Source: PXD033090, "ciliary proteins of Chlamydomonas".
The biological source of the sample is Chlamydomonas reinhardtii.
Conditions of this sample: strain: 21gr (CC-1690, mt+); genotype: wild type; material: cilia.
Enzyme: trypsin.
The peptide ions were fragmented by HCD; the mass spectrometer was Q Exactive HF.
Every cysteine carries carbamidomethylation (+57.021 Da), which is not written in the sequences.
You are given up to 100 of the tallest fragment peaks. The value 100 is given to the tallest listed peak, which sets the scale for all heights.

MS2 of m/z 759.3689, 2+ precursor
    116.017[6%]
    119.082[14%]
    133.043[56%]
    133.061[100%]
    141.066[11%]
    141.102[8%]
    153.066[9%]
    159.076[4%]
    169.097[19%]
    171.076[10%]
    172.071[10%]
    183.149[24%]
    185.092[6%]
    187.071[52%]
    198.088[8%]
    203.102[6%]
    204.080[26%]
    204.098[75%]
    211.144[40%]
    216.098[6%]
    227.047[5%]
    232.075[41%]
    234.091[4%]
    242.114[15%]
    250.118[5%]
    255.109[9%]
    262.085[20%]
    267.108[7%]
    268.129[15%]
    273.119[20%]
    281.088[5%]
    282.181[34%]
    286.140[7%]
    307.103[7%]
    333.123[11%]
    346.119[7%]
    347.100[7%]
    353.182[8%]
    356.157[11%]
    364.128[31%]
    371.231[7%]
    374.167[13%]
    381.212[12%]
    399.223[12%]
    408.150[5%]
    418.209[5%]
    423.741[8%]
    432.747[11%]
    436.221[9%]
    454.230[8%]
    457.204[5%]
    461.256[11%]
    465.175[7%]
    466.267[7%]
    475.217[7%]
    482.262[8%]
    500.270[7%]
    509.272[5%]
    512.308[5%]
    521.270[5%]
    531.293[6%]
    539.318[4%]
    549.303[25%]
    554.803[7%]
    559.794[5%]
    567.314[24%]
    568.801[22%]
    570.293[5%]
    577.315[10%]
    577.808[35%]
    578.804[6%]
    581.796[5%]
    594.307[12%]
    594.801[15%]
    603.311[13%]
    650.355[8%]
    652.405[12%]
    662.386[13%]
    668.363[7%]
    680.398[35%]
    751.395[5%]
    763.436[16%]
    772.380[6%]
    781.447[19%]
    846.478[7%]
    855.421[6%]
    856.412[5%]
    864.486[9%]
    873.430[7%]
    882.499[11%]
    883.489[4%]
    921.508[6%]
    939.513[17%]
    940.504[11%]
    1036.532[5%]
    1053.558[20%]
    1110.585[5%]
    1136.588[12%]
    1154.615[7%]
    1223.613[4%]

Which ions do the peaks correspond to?
y1 (133.061); y2 (204.098); y3 (364.128); y4 (465.175); b2 (211.144); b3 (282.181); b5 (466.267); b6 (567.314); b7 (680.398); b8 (781.447); b9 (882.499); b10 (939.513); b11 (1053.558); b12 (1154.615); y2-17 (187.071); y3-18 (346.119); y3-17 (347.100); b6-18 (549.303); b7-18 (662.386); b8-18 (763.436); b9-18 (864.486); b10-18 (921.508); b11-17 (1036.532); b12-18 (1136.588); a2 (183.149); a6 (539.318); a7 (652.405); internal-TG-18 (141.066); internal-PA-28 (141.102); internal-TG (159.076); internal-PA (169.097); internal-GN (172.071); internal-PS (185.092); internal-NT-18 (198.088); internal-TT (203.102); internal-CA-28 (204.080); internal-NT (216.098); internal-CA (232.075); internal-TC-28 (234.091); internal-TGN-18 (255.109); internal-TC (262.085); internal-PST-18 (268.129); internal-TGN (273.119); internal-PST (286.140); internal-TCA (333.123); internal-PAPS (353.182); internal-TTGN (374.167); internal-PSTI (399.223); internal-PAPST (454.230); internal-PSTIT (500.270); imm. C(cam) (133.043)

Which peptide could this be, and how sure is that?
LPAPSTITTGNTCAN
Confidence: 99%

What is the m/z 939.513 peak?
That peak, m/z 939.513, is b10: the first 10 residues (LPAPSTITTG), charge 1+.

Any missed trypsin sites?
No, none.

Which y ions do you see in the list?
y1, y2, y3 and y4.

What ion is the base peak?
Peak m/z 133.061 -> y1: the last residue (N), charge 1+.